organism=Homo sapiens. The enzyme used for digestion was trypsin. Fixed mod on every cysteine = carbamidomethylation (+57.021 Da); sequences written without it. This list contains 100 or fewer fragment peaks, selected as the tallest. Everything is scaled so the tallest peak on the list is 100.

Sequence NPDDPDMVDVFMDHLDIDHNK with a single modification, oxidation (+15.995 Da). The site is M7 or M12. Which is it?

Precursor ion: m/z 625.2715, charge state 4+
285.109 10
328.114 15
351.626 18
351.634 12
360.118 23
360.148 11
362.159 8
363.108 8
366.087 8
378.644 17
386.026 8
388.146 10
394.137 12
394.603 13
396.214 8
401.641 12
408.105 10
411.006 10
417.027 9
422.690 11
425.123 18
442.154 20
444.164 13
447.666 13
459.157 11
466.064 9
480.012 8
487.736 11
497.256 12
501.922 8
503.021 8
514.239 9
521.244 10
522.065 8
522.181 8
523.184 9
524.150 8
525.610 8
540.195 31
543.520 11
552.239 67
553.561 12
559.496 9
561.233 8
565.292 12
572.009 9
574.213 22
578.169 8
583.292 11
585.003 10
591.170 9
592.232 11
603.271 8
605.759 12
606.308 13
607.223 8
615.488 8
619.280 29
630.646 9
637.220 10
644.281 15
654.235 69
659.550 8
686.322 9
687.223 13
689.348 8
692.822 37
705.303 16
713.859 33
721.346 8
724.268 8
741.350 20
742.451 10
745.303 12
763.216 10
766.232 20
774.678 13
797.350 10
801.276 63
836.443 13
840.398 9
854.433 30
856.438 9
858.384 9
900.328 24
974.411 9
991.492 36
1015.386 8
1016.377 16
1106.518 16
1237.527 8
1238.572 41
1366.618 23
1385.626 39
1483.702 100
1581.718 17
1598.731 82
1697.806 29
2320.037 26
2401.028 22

The site is M7: NPDDPDM(+15.99)VDVFMDHLDIDHNK. With the modification on M7 there is a fit to b7 at 801.276, y12 at 1483.702 and y13 at 1598.731; with it on M12 there is not.

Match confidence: near certain
Assignments: 328.114 is int(PDD), 425.123 is b4-NH3, 442.154 is b4, 487.736 is y8-NH3²⁺, 522.181 is b5-NH3, 540.195 is int(PDDPD), 574.213 is int(PDM(+15.99)VD), 619.280 is y10²⁺, 637.220 is b6-NH3, 654.235 is b6, 686.322 is y17³⁺, 687.223 is int(PDDPDM(+15.99)), 692.822 is y11²⁺, 741.350 is y6, 801.276 is b7, 836.443 is y7-H2O, 840.398 is y14-H2O²⁺, 854.433 is y7, 900.328 is b8, 991.492 is y8, 1015.386 is b9, 1106.518 is y9, 1366.618 is y11-H2O, 1483.702 is y12, 1581.718 is y13-NH3, 1598.731 is y13, 1697.806 is y14